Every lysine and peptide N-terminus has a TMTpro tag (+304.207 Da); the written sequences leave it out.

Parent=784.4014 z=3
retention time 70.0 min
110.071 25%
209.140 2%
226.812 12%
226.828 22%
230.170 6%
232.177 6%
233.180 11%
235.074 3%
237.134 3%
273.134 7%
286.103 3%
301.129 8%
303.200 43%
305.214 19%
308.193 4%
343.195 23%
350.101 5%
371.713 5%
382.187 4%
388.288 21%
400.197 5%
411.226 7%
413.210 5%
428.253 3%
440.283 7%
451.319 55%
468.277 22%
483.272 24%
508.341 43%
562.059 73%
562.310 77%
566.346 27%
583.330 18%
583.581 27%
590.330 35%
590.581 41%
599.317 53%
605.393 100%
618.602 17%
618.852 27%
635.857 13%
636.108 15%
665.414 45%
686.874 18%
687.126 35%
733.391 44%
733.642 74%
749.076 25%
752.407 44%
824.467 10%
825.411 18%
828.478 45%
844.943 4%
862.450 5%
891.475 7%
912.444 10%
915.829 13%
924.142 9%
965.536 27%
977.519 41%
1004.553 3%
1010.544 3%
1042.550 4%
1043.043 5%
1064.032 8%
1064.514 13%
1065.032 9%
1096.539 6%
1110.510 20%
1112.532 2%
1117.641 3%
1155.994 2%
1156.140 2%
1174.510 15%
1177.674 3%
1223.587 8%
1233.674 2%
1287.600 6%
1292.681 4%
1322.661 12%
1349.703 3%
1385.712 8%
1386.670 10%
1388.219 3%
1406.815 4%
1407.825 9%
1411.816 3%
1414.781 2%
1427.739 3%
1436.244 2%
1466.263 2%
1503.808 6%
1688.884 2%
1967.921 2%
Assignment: YMPESM(ox)DIVHYVDK
Confidence: 99%
Could also be: none close
PTMs: oxidation on M6
Precursor error: -0.5 ppm
Bond coverage: 11 of 13
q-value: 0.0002
Ion assignments: 451.319 y1 | 566.346 y2 | 665.414 y3 | 828.478 y4 | 965.536 y5 | 483.272 y5++ | 468.277 b1 | 599.317 b2 | 825.411 b4 | 912.444 b5 | 1174.510 b7 | 1287.600 b8 | 1386.670 b9 | 1688.884 y12-CH4SO | 1110.510 b7-CH4SO | 1223.587 b8-CH4SO | 1322.661 b9-CH4SO | 440.283 a1 | 350.101 SM(ox)D internal | 400.197 VHY internal | 110.071 immonium H | 305.214 tag ion

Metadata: Proteolysis: trypsin. The mass spectrometer was Orbitrap Fusion Lumos.